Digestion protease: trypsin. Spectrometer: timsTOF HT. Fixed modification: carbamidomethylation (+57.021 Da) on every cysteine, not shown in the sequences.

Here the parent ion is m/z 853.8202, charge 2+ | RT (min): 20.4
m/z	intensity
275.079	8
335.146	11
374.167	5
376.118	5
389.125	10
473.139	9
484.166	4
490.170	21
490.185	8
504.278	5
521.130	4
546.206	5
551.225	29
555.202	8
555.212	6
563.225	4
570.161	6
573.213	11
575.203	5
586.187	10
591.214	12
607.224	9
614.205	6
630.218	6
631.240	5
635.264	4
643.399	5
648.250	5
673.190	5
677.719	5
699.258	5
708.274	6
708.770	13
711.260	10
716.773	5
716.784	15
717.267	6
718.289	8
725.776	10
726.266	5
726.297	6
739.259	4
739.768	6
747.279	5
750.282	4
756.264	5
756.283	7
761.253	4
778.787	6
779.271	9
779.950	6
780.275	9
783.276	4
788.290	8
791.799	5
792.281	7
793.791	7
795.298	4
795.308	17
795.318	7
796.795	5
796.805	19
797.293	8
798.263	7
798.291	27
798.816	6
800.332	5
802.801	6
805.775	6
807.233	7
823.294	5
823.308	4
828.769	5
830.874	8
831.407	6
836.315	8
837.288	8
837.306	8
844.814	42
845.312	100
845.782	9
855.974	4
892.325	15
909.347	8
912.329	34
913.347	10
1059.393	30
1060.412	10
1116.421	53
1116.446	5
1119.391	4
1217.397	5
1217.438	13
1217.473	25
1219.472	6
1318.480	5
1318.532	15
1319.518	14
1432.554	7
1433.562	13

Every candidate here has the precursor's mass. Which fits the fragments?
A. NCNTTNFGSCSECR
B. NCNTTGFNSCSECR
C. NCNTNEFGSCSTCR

Answer: B
The counts of b and y ions that match are 15 for A, 19 for B and 9 for C.

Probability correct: 99%
Peak assignments:
335.146 y2
551.225 y4
711.260 y5
798.291 y6
912.329 y7
1059.393 y8
1116.421 y9
1217.473 y10
1318.532 y11
1432.554 y12
716.784 y12++
796.795 y13++
275.079 b2
389.125 b3
490.170 b4
591.214 b5
648.250 b6
795.308 b7
909.347 b8
780.275 y6-H2O
708.274 y12-NH3++
788.290 y13-NH3++
473.139 b4-NH3
573.213 b5-H2O
630.218 b6-H2O
892.325 b8-NH3
563.225 a5
844.814 p-H2O++
845.312 p-NH3++
374.167 NTTG internal
797.293 y13++ isotope